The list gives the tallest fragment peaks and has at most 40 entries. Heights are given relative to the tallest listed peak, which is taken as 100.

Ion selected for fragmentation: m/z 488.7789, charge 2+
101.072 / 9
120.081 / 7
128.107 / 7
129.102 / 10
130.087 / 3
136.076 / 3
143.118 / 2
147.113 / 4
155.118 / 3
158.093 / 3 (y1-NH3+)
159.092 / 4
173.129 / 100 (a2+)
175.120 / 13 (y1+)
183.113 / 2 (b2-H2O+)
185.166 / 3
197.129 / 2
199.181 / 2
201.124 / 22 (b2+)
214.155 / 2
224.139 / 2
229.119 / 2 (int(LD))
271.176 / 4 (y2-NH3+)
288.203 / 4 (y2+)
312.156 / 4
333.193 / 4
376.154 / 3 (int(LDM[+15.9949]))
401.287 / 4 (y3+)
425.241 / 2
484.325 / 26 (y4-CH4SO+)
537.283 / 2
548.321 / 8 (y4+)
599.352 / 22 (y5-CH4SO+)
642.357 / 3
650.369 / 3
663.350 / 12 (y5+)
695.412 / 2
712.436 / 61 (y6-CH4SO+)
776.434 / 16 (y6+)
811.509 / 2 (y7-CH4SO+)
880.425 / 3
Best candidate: TVLDM[+15.9949]LIR
Chance of being right: 99%
Calculated monoisotopic mass: 975.5423 Da
Taxon: Homo sapiens
Measured neutral mass: 975.543 Da

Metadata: Sample species: Homo sapiens. The sample: material: ejaculated spermatozoa. The peptides result from digestion with trypsin. Frag. method: HCD.